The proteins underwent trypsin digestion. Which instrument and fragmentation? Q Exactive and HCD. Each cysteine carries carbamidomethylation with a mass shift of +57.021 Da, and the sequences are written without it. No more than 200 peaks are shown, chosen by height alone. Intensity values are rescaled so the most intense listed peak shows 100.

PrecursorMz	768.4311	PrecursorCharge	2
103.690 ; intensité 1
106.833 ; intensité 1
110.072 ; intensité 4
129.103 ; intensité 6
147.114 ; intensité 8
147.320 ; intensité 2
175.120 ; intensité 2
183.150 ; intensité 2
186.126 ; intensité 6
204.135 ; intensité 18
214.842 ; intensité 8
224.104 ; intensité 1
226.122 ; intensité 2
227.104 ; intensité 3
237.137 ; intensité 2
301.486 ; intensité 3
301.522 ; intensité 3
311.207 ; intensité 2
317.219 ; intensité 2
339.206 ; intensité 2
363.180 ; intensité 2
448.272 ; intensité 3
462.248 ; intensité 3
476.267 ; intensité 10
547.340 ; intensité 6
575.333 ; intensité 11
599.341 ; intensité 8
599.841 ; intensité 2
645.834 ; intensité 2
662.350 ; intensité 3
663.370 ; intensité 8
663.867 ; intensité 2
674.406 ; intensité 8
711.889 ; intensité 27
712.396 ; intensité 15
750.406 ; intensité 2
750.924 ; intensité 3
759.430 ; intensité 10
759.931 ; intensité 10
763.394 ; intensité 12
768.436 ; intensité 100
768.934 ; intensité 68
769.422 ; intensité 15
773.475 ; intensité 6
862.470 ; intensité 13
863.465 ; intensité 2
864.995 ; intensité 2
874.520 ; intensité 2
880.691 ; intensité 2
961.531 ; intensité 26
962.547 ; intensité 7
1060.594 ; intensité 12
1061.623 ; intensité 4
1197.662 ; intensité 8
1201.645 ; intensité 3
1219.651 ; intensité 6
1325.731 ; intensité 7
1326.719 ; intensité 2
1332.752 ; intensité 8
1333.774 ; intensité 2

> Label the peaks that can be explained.
mz,ion
768.436,prec 2+
768.934,prec 2+ isotope
711.889,y16 2+
961.531,y11
204.135,y2
712.396,y16 2+ isotope
862.470,y10
1060.594,y12
763.394,y9
575.333,b6
476.267,b5
759.430,prec-H2O 2+
759.931,prec-H2O 2+ isotope
1197.662,y13
674.406,b7
663.370,y15 2+
1332.752,b15
599.341,y13 2+
147.114,y1
1325.731,y15
773.475,b8
186.126,y2-H2O
1219.651,b14
547.340,a6
129.103,y1-H2O
110.072,immonium H
662.350,y8
1201.645,b14-H2O
462.248,PGAHV internal
448.272,a5
363.180,PGAH internal
663.867,y15 2+ isotope
183.150,a2
226.122,PGA internal
874.520,b9
863.465,y10 isotope
339.206,b4
599.841,y13 2+ isotope
237.137,HV internal
317.219,y3

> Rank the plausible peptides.
LPGAHVVVTGGSSGIGK 99%

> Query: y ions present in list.
y1, y2, y3, y8, y9, y10, y11, y12, y13, y15 and y16.

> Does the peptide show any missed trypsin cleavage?
Count: 0.

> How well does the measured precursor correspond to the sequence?
The error is +0.6 ppm relative to the theoretical m/z of 768.4306.

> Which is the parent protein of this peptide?
3-ketodihydrosphingosine reductase (KDSR, Q06136, Homo sapiens), residues 30 to 46 (not unique: other genes encoding it, 6).